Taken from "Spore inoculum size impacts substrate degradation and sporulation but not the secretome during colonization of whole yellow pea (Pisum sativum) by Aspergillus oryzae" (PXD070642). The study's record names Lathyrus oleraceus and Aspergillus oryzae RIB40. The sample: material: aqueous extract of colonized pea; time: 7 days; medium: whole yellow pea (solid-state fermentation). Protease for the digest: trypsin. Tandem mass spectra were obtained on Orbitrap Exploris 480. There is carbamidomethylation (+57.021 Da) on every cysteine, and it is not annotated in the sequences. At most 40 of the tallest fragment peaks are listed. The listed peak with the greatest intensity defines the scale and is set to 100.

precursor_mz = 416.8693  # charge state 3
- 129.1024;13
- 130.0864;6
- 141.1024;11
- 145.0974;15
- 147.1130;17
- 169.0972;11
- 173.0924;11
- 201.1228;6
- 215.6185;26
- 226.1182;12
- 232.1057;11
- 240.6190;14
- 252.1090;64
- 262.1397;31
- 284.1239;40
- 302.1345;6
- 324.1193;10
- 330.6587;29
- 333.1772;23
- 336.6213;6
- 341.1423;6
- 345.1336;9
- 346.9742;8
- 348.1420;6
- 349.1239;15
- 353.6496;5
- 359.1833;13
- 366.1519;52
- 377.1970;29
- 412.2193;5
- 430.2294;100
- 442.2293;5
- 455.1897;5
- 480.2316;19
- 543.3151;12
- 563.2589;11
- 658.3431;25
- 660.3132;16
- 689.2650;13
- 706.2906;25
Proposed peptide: NHNPQDLPADK - 99%
Modified residues: none | Chemical formula: C52H81N17O19 | Calculated mass: 1247.5895 Da | Explained intensity: 73% | Protein's organism: Aspergillus oryzae | Neutral mass: 1247.586 Da
Peak labels:
- 129.1024;13 [y1-H2O]
- 130.0864;6 [y1-NH3]
- 141.1024;11 [int PA-CO]
- 145.0974;15 [?]
- 147.1130;17 [y1]
- 169.0972;11 [int PA]
- 173.0924;11 [?]
- 201.1228;6 [?]
- 215.6185;26 [y4²⁺]
- 226.1182;12 [int PQ]
- 232.1057;11 [b4²⁺]
- 240.6190;14 [?]
- 252.1090;64 [b2]
- 262.1397;31 [y2]
- 284.1239;40 [int PAD]
- 302.1345;6 [?]
- 324.1193;10 [?]
- 330.6587;29 [?]
- 333.1772;23 [y3]
- 336.6213;6 [?]
- 341.1423;6 [?]
- 345.1336;9 [b6-NH3²⁺]
- 346.9742;8 [?]
- 348.1420;6 [b3-H2O]
- 349.1239;15 [b3-NH3]
- 353.6496;5 [b6²⁺]
- 359.1833;13 [?]
- 366.1519;52 [b3]
- 377.1970;29 [?]
- 412.2193;5 [y4-H2O]
- 430.2294;100 [y4]
- 442.2293;5 [y8²⁺]
- 455.1897;5 [int NPQD]
- 480.2316;19 [?]
- 543.3151;12 [y5]
- 563.2589;11 [?]
- 658.3431;25 [y6]
- 660.3132;16 [?]
- 689.2650;13 [b6-NH3]
- 706.2906;25 [b6]